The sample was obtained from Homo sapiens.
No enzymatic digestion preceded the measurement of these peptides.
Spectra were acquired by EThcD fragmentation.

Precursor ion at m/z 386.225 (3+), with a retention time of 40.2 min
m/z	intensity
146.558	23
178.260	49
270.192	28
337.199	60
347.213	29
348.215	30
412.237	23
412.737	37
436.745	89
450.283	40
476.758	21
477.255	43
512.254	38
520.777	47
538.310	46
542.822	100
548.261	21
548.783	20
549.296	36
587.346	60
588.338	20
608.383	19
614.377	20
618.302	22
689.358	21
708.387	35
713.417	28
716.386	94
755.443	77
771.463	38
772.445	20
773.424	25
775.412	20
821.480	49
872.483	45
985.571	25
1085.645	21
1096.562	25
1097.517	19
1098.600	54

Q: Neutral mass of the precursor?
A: 1155.653 Da, from (m/z − 1.00728) × 3.

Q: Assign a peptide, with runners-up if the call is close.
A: YRLHERLVA
Est. probability: 0.99

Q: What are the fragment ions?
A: y5 = 587.346, z6 = 708.387, z7 = 821.480, c2 = 337.199, c3 = 450.283, c5 = 716.386, c6 = 872.483, c6^2 = 436.745, c7 = 985.571, c8^2 = 542.822

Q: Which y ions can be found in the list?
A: y5.